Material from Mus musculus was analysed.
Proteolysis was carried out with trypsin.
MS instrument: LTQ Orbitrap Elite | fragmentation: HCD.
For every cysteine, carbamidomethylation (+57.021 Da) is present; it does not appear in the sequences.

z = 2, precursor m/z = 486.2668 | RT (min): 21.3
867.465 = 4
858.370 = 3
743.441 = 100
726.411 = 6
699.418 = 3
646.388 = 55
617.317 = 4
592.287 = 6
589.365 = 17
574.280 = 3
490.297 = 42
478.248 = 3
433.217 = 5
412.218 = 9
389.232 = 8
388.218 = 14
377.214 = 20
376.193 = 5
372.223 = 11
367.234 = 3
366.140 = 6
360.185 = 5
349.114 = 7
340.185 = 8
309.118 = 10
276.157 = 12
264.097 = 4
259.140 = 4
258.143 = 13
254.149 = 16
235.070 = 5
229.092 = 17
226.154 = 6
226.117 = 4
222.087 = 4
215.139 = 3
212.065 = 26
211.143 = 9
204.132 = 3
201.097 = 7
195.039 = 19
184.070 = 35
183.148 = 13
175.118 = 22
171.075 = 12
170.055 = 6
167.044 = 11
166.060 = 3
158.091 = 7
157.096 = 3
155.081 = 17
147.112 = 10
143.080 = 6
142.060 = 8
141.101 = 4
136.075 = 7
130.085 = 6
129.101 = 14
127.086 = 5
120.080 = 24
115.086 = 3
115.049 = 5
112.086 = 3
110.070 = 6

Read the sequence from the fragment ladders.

The 2+ precursor ion, m/z 486.2668, has neutral mass 970.519 Da.

y series (read from the C-terminus; start 19.018, water plus a proton):
y1 175.118: +156.100 = R
y3 377.214: +202.096 = tentatively A + M, or T + T, order unknown
y4 490.297: +113.083 = L/I
y5 589.365: +99.068 = V
y6 646.388: +57.023 = G
y7 743.441: +97.053 = P
Mass difference, last y ion to MH+: 228.09 = tentatively M + P, or N + N, order unknown

These singly charged ions give only part of the sequence: <gap 228.09>PGVL<gap 202.096>R. L is written for L/I.

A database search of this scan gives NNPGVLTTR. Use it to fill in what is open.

228.09 = NN (calculated 228.086)
202.096 = TT (calculated 202.095)
Whole peptide: calculated 970.520 Da, measured 970.519.

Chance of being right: 99%
Fragment assignments: {"112.086": "imm. R-NH3", "127.086": "int. PG-CO", "129.101": "int. GV-CO", "155.081": "int. PG", "157.096": "int. GV", "158.091": "y1-NH3", "175.118": "y1", "201.097": "a2", "212.065": "b2-NH3", "215.139": "int. LT", "229.092": "b2", "254.149": "int. PGV", "259.140": "y2-NH3", "309.118": "b3-NH3", "360.185": "y3-NH3", "366.140": "b4-NH3", "367.234": "int. PGVL", "372.223": "y7^2+", "377.214": "y3", "490.297": "y4", "589.365": "y5", "646.388": "y6", "726.411": "y7-NH3", "743.441": "y7"}